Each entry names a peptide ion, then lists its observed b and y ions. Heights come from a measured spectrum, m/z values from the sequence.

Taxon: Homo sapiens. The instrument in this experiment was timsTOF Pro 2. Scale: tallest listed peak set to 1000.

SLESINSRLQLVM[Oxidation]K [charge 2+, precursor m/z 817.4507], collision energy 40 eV
<pre>
(506.301 1000) = y(4)
(330.166 637) = b(3)
(903.544 452) = y(7)
(1433.778 397) = y(12)
(393.217 324) = y(3)
(1340.753 324) = b(12)
(1304.735 296) = y(11)
(887.458 291) = b(8)
(1487.789 257) = b(13)
(1000.542 173) = b(9)
</pre>

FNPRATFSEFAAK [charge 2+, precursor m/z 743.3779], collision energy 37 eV
<pre>
(1339.643 1000) = b(12)
(515.273 834) = b(4)
(971.483 827) = y(9)
(436.255 779) = y(4)
(921.458 771) = b(8)
(289.187 725) = y(3)
(799.398 677) = y(7)
(834.426 653) = b(7)
(1050.500 551) = b(9)
(1268.606 520) = b(11)
(586.310 512) = b(5)
(652.330 504) = y(6)
(1197.569 417) = b(10)
(1224.637 378) = y(11)
(687.357 79) = b(6)
</pre>

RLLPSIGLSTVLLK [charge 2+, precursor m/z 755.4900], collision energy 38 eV
<pre>
(373.281 1000) = y(3)
(850.551 899) = b(8)
(1137.699 816) = b(11)
(573.397 780) = y(5)
(1038.631 743) = b(10)
(680.445 725) = b(6)
(1250.783 605) = b(12)
(567.361 587) = b(5)
(1363.867 413) = b(13)
(737.467 404) = b(7)
</pre>

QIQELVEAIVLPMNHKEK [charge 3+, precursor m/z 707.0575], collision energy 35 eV
<pre>
(640.363 1000) = y(11)^2
(883.445 917) = y(7)
(786.393 824) = y(6)
(604.845 678) = y(10)^2
(840.446 590) = b(7)
(939.511 571) = y(16)^2
(541.309 527) = y(4)
(704.884 517) = y(12)^2
(404.250 498) = y(3)
(442.226 498) = y(7)^2
(1095.598 478) = y(9)
(499.251 458) = b(4)
(498.768 439) = y(8)^2
(370.208 434) = b(3)
(810.961 434) = y(14)^2
(875.482 434) = y(15)^2
(1279.719 395) = y(11)
(911.483 380) = b(8)
(276.155 375) = y(2)
(655.352 346) = y(5)
(711.404 302) = b(6)
(1024.567 298) = b(9)
(1408.762 293) = y(12)
(754.419 273) = y(13)^2
(612.335 268) = b(5)
(1208.682 259) = y(10)
(996.530 185) = y(8)
</pre>

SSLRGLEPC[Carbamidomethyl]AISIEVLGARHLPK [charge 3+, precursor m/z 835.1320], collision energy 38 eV
<pre>
(244.166 1000) = y(2)
(1319.779 773) = y(12)
(1005.544 736) = b(19)^2
(840.457 669) = b(8)
(1074.073 644) = b(20)^2
(616.877 577) = y(11)^2
(990.621 558) = y(9)
(743.405 540) = b(7)
(650.410 509) = y(5)
(1130.615 491) = b(21)^2
(891.552 411) = y(8)
(778.468 362) = y(7)
(1119.663 337) = y(10)
(1184.609 325) = b(11)
(614.362 294) = b(6)
(636.324 258) = b(12)^2
(1271.641 251) = b(12)
(1108.620 215) = y(20)^2
</pre>

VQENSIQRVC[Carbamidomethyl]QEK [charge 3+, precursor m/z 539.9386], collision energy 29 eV
<pre>
(695.841 1000) = y(11)^2
(410.211 543) = y(6)^2
(631.320 479) = y(10)^2
(530.782 460) = y(8)^2
(759.870 390) = y(12)^2
(663.313 367) = y(5)
(1060.557 351) = y(8)
(819.414 345) = y(6)
(357.177 307) = b(3)
(947.473 300) = y(7)
(1261.632 271) = y(10)
(276.155 249) = y(2)
(574.298 243) = y(9)^2
(1147.589 236) = y(9)
(564.245 198) = y(4)
(228.134 121) = b(2)
</pre>